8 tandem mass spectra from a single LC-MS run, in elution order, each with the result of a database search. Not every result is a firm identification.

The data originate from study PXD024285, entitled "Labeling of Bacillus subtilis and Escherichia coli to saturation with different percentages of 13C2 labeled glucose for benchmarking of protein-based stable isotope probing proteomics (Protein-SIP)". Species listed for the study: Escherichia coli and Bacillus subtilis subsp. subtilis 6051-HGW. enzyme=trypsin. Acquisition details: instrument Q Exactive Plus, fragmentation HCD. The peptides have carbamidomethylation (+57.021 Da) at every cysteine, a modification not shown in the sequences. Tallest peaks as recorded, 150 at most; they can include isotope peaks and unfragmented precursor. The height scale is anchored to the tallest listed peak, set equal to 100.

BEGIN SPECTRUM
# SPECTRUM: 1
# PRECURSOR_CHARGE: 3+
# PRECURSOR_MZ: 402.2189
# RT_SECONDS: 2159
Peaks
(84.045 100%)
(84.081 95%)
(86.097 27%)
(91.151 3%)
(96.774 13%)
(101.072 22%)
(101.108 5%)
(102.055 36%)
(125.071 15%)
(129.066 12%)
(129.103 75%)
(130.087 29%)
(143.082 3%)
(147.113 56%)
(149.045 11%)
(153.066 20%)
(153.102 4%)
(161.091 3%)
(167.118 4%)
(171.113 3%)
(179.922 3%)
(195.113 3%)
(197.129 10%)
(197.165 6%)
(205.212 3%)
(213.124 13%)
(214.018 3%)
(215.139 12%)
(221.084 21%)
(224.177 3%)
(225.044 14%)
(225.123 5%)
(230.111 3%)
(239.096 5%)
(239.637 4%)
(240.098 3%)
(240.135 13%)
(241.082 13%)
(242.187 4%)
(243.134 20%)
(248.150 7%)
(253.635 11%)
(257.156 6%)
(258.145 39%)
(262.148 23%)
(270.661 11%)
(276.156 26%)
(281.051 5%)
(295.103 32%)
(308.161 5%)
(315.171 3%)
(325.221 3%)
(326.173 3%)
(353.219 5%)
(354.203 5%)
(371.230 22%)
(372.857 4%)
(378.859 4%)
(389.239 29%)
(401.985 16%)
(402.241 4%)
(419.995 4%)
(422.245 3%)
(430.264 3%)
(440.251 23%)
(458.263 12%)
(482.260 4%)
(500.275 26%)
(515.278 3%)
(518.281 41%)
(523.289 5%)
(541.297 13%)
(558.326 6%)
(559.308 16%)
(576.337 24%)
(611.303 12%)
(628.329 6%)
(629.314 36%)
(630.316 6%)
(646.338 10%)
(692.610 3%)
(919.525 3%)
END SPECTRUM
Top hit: KIESTQELEK
ID confidence: 99%
Elemental formula: C51H89N13O20
Protein: Thioredoxin-like protein YtpP (ytpP, O34357)
Organism: Bacillus subtilis
Peak labels:
  147.113 y1
  276.156 y2
  389.239 y3
  518.281 y4
  646.338 y5
  242.187 b2
  371.230 b3
  458.263 b4
  559.308 b5
  129.103 y1-H2O
  130.087 y1-NH3
  258.145 y2-H2O
  500.275 y4-H2O
  628.329 y5-H2O
  629.314 y5-NH3
  224.177 b2-H2O
  353.219 b3-H2O
  354.203 b3-NH3
  440.251 b4-H2O
  541.297 b5-H2O
  101.108 a1
  430.264 a4
  84.045 E-H2O immonium
  84.081 K-NH3 immonium
  86.097 L/I immonium
  101.072 Q immonium
  102.055 E immonium
  630.316 y5-NH3 M+1

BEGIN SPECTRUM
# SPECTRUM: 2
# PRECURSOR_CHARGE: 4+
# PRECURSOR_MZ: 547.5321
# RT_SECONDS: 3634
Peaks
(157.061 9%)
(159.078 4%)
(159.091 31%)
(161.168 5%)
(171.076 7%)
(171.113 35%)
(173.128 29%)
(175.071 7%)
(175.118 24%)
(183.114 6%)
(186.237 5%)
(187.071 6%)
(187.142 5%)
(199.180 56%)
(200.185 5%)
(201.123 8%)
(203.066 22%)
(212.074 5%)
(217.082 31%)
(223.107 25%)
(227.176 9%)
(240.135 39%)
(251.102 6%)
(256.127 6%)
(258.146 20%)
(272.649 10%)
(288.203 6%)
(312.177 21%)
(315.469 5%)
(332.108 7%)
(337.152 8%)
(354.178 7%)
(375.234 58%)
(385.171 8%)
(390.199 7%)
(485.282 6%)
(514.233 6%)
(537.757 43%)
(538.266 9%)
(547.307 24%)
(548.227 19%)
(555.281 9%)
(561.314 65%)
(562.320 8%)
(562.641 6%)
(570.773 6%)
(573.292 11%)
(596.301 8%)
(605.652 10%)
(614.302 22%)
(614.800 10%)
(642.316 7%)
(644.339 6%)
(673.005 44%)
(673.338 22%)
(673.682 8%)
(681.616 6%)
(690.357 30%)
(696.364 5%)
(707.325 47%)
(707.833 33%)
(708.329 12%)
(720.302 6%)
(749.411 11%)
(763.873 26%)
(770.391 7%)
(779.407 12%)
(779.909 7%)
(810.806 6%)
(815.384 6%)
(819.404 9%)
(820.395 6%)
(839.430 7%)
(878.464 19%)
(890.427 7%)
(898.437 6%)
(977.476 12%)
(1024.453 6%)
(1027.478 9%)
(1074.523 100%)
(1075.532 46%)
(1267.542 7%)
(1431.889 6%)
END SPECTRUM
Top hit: GLSDEKLNQKPSAEEWSIR
ID confidence: 99%
Elemental formula: C94H151N27O33
Protein: Uncharacterized protein YuaE (yuaE, O32078)
Organism: Bacillus subtilis
Peak labels:
  175.118 y1
  288.203 y2
  375.234 y3
  561.314 y4
  690.357 y5
  819.404 y6
  890.427 y7
  977.476 y8
  1074.523 y9
  537.757 y9++
  779.407 y13++
  562.641 y14+++
  605.652 y15+++
  673.005 y17+++
  171.113 b2
  258.146 b3
  272.649 y4-NH3++
  770.391 y13-H2O++
  240.135 b3-H2O
  839.430 b8-H2O
  898.437 b16-NH3++
  159.078 internal SA
  173.128 internal LS-CO
  175.071 internal SD-CO
  183.114 internal LS-H2O
  201.123 internal LS
  203.066 internal SD
  256.127 internal PSA
  332.108 internal SDE
  385.171 internal PSAE
  159.091 W immonium
  562.320 y4 M+1
  673.338 y17+++ M+1
  779.909 y13++ M+1
  1075.532 y9 M+1

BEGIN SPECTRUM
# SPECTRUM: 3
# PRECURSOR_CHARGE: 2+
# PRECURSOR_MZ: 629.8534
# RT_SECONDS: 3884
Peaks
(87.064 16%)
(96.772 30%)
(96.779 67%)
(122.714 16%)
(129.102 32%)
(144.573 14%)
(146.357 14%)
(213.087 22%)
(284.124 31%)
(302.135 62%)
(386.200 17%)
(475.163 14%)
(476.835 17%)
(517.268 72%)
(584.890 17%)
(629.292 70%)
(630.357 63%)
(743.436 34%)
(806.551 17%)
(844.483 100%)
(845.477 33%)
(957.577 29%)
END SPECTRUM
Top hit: ETAITILNQQK
ID confidence: 90%
Elemental formula: C54H95N15O19
Protein: Methylthioribose-1-phosphate isomerase (mtnA, O31662)
Organism: Bacillus subtilis
Peak labels:
  517.268 y4
  743.436 y6
  844.483 y7
  957.577 y8
  302.135 b3
  129.102 y1-H2O
  386.200 y3-NH3
  213.087 b2-H2O
  284.124 b3-H2O

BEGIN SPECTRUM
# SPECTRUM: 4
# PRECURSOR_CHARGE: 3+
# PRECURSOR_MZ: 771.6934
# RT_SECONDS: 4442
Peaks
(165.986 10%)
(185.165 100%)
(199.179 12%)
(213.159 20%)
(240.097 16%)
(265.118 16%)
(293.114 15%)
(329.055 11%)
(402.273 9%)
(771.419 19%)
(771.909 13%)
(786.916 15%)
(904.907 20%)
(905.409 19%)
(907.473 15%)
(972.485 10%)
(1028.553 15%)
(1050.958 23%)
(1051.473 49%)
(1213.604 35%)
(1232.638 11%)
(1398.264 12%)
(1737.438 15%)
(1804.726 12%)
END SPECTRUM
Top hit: LVYETDDTYFQNSASEFRK
ID confidence: 60%
Peak labels:
  1213.604 y10
  904.907 y15++
  1050.958 y17++
  213.159 b2
  185.165 a2
  265.118 internal TY
  293.114 internal YE
  905.409 y15++ M+1

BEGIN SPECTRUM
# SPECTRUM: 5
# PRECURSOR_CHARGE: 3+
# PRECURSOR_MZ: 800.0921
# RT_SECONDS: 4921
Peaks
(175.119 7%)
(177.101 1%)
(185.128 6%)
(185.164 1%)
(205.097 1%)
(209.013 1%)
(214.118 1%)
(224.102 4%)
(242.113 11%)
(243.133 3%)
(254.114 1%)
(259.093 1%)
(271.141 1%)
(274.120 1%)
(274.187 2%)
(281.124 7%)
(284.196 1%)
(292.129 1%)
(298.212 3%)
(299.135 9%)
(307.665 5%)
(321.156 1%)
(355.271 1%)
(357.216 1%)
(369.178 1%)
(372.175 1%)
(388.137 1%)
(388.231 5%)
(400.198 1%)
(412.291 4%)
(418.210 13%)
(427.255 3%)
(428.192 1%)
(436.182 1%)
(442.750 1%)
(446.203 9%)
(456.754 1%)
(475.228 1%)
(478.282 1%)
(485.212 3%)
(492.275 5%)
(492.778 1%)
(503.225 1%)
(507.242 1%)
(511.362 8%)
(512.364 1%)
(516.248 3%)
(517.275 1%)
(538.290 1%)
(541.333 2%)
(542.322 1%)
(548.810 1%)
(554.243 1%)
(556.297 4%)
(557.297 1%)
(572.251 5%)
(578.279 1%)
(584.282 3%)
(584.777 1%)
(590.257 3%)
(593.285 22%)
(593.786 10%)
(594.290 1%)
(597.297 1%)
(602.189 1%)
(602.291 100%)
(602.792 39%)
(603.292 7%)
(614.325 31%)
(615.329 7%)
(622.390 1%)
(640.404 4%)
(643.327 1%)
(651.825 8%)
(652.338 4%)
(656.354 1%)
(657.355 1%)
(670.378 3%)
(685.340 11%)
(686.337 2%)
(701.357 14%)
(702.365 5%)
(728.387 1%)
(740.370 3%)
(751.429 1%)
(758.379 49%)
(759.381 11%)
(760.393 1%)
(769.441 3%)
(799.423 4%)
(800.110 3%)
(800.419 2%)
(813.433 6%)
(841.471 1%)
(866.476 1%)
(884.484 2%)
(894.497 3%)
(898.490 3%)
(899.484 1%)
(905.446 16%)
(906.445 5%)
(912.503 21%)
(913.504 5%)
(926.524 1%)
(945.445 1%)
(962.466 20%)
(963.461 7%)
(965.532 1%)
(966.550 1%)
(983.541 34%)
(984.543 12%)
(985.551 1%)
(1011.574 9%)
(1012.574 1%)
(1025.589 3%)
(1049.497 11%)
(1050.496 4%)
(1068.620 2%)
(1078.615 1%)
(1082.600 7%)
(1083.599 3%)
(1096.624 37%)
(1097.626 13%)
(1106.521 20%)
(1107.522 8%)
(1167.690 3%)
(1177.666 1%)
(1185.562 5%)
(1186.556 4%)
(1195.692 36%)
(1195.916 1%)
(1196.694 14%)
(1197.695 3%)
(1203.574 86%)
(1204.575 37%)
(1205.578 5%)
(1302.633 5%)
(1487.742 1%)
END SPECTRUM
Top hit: ALLEEEKVAIVPGSGFGSPENVR
ID confidence: 99%
Elemental formula: C106H172N28O35
Protein: Aspartate aminotransferase (aspB, P53001)
Organism: Bacillus subtilis
Peak labels:
  175.119 y1
  274.187 y2
  388.231 y3
  517.275 y4
  614.325 y5
  307.665 y5++
  701.357 y6
  758.379 y7
  905.446 y8
  962.466 y9
  1049.497 y10
  1106.521 y11
  1203.574 y12
  602.291 y12++
  1302.633 y13
  651.825 y13++
  185.128 b2
  298.212 b3
  427.255 b4
  556.297 b5
  685.340 b6
  813.433 b7
  912.503 b8
  456.754 b8++
  983.541 b9
  492.275 b9++
  1096.624 b10
  548.810 b10++
  1195.692 b11
  597.297 y5-NH3
  740.370 y7-H2O
  945.445 y9-NH3
  516.248 y10-H2O++
  1185.562 y12-H2O
  593.285 y12-H2O++
  538.290 b5-H2O
  894.497 b8-H2O
  965.532 b9-H2O
  1078.615 b10-H2O
  1167.690 a11
  177.101 internal GF-CO
  205.097 internal GF
  214.118 internal NV
  224.102 internal PGS-H2O
  242.113 internal PGS
  243.133 internal LE
  259.093 internal EE
  274.120 internal SGF-H2O
  284.196 internal VAI
  292.129 internal SGF
  299.135 internal PGSG
  372.175 internal LEE
  388.137 internal EEE
  412.291 internal KVAI
  446.203 internal PGSGF
  503.225 internal PGSGFG
  492.778 b9++ M+1
  557.297 b5 M+1
  593.786 y12-H2O++ M+1
  594.290 y12-H2O++ M+2
  602.792 y12++ M+1
  603.292 y12++ M+2
  615.329 y5 M+1
  686.337 b6 M+1
  702.365 y6 M+1
  759.381 y7 M+1
  906.445 y8 M+1
  913.504 b8 M+1
  963.461 y9 M+1
  984.543 b9 M+1
  985.551 b9 M+2
  1050.496 y10 M+1
  1097.626 b10 M+1
  1107.522 y11 M+1
  1186.556 y12-H2O M+1
  1196.694 b11 M+1
  1197.695 b11 M+2
  1204.575 y12 M+1
  1205.578 y12 M+2

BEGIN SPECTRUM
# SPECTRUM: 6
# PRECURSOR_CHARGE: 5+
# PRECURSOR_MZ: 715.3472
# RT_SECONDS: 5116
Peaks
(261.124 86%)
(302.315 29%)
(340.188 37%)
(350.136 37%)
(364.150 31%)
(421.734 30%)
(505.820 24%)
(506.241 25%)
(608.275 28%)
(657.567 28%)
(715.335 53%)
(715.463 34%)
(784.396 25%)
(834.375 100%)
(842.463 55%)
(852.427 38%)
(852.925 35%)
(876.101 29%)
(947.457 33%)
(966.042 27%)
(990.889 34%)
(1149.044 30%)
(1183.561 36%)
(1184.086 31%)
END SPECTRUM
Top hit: MAYELPELPYAYDALEPHIDKETM(+15.99)TIHHTK
ID confidence: 60%
Peak labels:
  852.427 y14++
  1183.561 y20++
  876.101 y22+++
  608.275 b5
  834.375 b7
  947.457 b8
  340.188 internal ELP
  350.136 internal AYD
  364.150 internal AYE
  852.925 y14++ M+1

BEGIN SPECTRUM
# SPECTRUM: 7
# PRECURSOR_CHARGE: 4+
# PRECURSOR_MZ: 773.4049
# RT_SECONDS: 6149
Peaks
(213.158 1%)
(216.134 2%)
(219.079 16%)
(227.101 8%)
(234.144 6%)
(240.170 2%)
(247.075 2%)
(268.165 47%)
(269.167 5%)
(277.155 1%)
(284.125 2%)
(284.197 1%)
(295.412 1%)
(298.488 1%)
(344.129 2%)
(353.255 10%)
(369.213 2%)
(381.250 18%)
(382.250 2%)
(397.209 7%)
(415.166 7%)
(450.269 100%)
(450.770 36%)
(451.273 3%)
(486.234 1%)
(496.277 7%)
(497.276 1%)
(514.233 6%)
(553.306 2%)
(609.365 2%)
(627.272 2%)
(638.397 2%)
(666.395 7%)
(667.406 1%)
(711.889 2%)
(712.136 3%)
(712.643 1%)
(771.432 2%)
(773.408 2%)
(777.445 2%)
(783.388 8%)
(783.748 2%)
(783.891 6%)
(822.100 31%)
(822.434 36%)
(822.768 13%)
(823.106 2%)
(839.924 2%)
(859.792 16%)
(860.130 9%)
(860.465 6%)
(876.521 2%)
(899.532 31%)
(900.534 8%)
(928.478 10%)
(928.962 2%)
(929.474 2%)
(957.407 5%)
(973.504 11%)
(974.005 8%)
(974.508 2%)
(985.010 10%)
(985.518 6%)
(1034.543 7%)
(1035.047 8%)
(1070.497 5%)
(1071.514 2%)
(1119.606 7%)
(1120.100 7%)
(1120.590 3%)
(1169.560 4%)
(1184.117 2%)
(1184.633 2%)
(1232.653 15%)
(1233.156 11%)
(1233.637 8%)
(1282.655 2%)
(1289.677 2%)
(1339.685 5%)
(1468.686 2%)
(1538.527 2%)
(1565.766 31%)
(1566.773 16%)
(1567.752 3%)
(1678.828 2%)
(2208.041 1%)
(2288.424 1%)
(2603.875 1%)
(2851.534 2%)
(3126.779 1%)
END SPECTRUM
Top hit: DMPAVLPEGLVIGCIPEREDPRDALISK
ID confidence: 90%
Elemental formula: C134H224N36O43S2
Protein: Porphobilinogen deaminase (hemC, P16616)
Organism: Bacillus subtilis
Peak labels:
  234.144 y2
  268.165 y7+++
  899.532 y8
  450.269 y8++
  928.478 y16++
  985.010 y17++
  1034.543 y18++
  1119.606 y20++
  1184.117 y21++
  1232.653 y22++
  822.100 y22+++
  859.792 y23+++
  711.889 y26++++
  247.075 b2
  344.129 b3
  415.166 b4
  514.233 b5
  216.134 y2-H2O
  1282.655 y11-NH3
  219.079 a2
  773.408 precursor++++
  213.158 internal VL
  227.101 internal PE
  284.125 internal PEG
  284.197 internal AVL
  381.250 internal PAVL
  397.209 internal LPEG
  496.277 internal PEGLV
  553.306 internal PRDAL
  627.272 internal PERED
  666.395 internal PRDALI
  382.250 internal PAVL M+1
  450.770 y8++ M+1
  451.273 y8++ M+2
  497.276 internal PEGLV M+1
  712.136 y26++++ M+1
  822.434 y22+++ M+1
  822.768 y22+++ M+2
  823.106 y22+++ M+3
  860.130 y23+++ M+1
  860.465 y23+++ M+2
  900.534 y8 M+1
  985.518 y17++ M+1
  1035.047 y18++ M+1
  1120.100 y20++ M+1
  1233.156 y22++ M+1

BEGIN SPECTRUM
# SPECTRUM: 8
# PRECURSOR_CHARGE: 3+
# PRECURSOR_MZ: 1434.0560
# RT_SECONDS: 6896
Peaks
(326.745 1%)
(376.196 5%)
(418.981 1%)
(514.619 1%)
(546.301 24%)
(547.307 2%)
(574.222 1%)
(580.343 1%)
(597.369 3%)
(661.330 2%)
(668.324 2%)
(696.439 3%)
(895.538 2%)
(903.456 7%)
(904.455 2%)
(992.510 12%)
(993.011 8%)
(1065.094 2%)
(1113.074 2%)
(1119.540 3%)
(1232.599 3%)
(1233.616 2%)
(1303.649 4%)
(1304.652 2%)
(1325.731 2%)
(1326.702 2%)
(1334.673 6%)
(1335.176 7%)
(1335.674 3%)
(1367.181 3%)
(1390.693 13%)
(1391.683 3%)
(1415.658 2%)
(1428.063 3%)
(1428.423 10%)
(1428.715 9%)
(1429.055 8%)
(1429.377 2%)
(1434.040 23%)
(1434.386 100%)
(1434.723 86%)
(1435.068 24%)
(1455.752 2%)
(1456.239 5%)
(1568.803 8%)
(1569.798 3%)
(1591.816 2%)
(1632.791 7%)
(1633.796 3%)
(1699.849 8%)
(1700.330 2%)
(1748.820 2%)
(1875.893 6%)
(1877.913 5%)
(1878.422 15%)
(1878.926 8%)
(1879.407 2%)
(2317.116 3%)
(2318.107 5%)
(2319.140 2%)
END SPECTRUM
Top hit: VRELVVQAGNTGTQDKATDLQSIQDEISALTDEIDGISNR
ID confidence: 90%
Elemental formula: C178H299N53O70
Protein: Flagellin (hag, P02968)
Organism: Bacillus subtilis
Peak labels:
  376.196 y3
  546.301 y5
  661.330 y6
  903.456 y8
  1119.540 y10
  1232.599 y11
  1303.649 y12
  1390.693 y13
  1632.791 y15
  1875.893 y17
  2317.116 y21
  597.369 b5
  696.439 b6
  895.538 b8
  1325.731 b13
  1568.803 b15
  992.510 b19++
  1113.074 b21++
  1334.673 b25++
  1455.752 b27++
  1877.913 b35++
  1415.658 y26-NH3++
  580.343 b5-NH3
  1428.063 precursor-H2O+++
  547.307 y5 M+1
  904.455 y8 M+1
  993.011 b19++ M+1
  1304.652 y12 M+1
  1335.176 b25++ M+1
  1335.674 b25++ M+2
  1569.798 b15 M+1
  1633.796 y15 M+1
  1878.422 b35++ M+1
  1878.926 b35++ M+2
  2318.107 y21 M+1